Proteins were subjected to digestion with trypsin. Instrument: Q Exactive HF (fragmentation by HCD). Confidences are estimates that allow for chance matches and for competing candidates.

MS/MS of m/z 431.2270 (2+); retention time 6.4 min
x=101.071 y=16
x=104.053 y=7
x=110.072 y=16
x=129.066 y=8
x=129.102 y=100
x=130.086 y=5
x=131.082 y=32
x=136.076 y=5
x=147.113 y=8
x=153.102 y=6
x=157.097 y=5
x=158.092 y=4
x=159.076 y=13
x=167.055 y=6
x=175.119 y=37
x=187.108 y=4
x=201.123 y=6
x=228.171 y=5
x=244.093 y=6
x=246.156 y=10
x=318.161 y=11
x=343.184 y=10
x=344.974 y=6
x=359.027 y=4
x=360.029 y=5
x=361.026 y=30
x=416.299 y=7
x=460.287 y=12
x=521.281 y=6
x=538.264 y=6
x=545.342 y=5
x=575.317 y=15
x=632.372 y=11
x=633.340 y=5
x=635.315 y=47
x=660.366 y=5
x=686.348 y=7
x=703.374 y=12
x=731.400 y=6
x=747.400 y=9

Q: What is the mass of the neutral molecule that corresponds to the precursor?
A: That works out to 860.439 Da: (m/z − 1.00728) × 2.

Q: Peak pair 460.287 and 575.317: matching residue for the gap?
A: A gap of 115.030 fits aspartate (D), residue mass 115.027.

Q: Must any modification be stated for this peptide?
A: No.

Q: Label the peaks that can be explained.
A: y1 175.119; y2 246.156; y4 460.287; y5 575.317; y6 703.374; b2 159.076; y1-NH3 158.092; y6-NH3 686.348; y6-H2O++ 343.184; a2 131.082; Q immonium 101.071

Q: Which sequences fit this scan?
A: SAQDTLAR
Match confidence: 99%

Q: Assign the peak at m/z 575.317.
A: The peak at m/z 575.317 is assigned to y5, which represents the last 5 residues (DTLAR), charge 1+.